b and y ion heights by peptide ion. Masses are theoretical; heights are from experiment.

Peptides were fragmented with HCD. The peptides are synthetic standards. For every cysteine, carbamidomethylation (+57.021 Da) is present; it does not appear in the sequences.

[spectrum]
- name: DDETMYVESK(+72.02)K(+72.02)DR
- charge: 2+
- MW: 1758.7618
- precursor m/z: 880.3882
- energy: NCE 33
m/z	Abund	assignment
1168.584	100	y8
1005.521	75	y7
906.453	74	y6
777.410	44	y5
1299.625	41	y9
461.151	24	b4
231.061	23	b2
175.119	22	y1
360.104	17	b3
1400.673	12	y10
490.262	11	y3
690.378	10	y4
290.146	7	y2
592.192	7	b5
755.255	3	b6
983.366	1	b8

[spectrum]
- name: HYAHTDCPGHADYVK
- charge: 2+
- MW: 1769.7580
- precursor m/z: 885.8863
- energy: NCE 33
m/z	Abund	assignment
301.130	100	b2
681.768	66	b12^2
886.442	53	y8
1470.643	47	y13
725.300	31	b6
595.309	27	y5
1262.547	27	y11
812.833	26	b14^2
1399.606	20	y12
409.245	20	y3
372.167	18	b3
147.113	15	y1

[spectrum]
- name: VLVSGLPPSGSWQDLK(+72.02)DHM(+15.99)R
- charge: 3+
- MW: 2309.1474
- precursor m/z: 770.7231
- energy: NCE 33
m/z	Abund	assignment
871.402	100	y14^2
213.160	54	b2
175.119	18	y1
822.875	14	y13^2
459.213	13	y3
1644.744	5	y13
774.349	5	y12^2
774.356	5	y5
312.228	4	b3
887.440	4	y6
456.282	4	b5
1547.691	4	y12

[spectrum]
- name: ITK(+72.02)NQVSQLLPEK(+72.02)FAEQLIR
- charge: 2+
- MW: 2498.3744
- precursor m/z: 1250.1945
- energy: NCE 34
m/z	Abund	assignment
1302.705	100	y10
1415.789	29	y11
1743.964	25	y14
1528.873	14	y12
1076.610	9	y8
876.494	8	y7
529.346	7	y4
1843.032	6	y15
1656.932	6	y13
729.425	6	y6
175.119	6	y1
657.357	5	b5
1084.600	5	b9
756.425	4	b6
529.298	4	b4
971.516	3	b8
658.388	3	y5
1205.652	3	y9
401.287	2	y3
288.203	2	y2
415.255	2	b3
843.457	2	b7
1971.091	1	y16
1197.684	1	b10
215.139	1	b2
651.856	1	y10^2

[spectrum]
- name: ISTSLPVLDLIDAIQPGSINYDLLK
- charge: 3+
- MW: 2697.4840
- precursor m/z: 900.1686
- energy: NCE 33
m/z	Abund	assignment
1119.604	100	y10
765.414	19	y6
560.306	18	y10^2
1022.552	15	y9
201.123	15	b2
389.203	13	b4
502.287	10	b5
965.530	9	y8
147.113	9	y1
926.519	9	b9
488.308	7	y4
373.281	7	y3
878.498	6	y7
1039.603	6	b10
651.371	5	y5
698.408	4	b7
1247.663	4	y11
1546.811	4	y14
260.197	4	y2
1267.714	3	b12
302.171	3	b3
1431.784	2	y13

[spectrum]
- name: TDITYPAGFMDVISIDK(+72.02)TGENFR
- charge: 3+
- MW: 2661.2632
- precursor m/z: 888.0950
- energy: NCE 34
m/z	Abund	assignment
1238.601	100	y10
1038.485	95	y8
723.342	72	y6
622.294	65	y5
923.458	60	y7
1351.685	40	y11
1151.569	32	y9
217.082	30	b2
436.230	22	y3
431.214	21	b4
175.119	18	y1
330.166	17	b3
1565.781	14	y13
565.273	13	y4
322.187	12	y2
1450.754	9	y12
594.277	9	b5
1696.821	6	y14
1212.524	6	b11
691.330	5	b6
966.457	5	b9
1311.593	4	b12
1035.004	4	y18^2
462.233	4	y7^2
819.388	3	b8
1116.536	2	y19^2
762.367	2	b7
1900.911	2	y16
1843.890	2	y15
1097.497	1	b10
1223.602	1	y21^2
519.746	1	y8^2